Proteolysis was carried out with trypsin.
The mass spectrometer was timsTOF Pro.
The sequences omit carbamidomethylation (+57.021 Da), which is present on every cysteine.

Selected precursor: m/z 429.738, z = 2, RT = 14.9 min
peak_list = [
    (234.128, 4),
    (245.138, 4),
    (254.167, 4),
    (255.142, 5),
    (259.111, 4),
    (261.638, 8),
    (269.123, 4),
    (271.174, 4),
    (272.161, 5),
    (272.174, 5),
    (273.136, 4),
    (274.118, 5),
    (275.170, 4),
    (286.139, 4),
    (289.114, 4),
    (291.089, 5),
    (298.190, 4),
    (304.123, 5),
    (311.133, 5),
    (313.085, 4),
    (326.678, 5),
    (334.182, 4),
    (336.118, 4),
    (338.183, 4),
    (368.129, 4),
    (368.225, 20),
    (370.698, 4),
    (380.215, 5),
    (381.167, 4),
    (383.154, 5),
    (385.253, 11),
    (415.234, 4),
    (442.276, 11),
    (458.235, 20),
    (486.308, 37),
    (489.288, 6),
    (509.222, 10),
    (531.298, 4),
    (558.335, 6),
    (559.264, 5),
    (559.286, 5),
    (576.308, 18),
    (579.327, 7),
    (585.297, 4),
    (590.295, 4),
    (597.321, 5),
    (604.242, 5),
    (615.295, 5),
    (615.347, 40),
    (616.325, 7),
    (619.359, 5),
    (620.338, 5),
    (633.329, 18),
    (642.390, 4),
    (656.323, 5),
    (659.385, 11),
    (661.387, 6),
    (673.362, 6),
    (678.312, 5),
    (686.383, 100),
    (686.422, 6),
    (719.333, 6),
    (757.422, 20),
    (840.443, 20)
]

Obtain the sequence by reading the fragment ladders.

With m/z 429.738 and charge 2+, the precursor has a neutral mass of 857.461 Da.

y series, read from the C-terminus, beginning at water plus a proton (19.018):
y 385.253: +366.235 = a gap (residues unknown)
y 486.308: +101.055 = T
y 615.347: +129.039 = E
y 686.383: +71.036 = A
y 757.422: +71.039 = A
Last y ion to whole peptide (MH+): 101.05 = T

That gives TAAET[gap 366.235]; these steps do not settle the rest.

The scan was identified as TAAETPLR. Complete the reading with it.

366.235 = PLR (calculated 366.238)
The peptide's calculated mass is 857.461 Da.

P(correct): 99%
Fragment matches: 271.174 [y2-17], 368.225 [y3-17], 370.698 [y7-17^2], 385.253 [y3], 486.308 [y4], 615.347 [y5], 686.383 [y6], 757.422 [y7]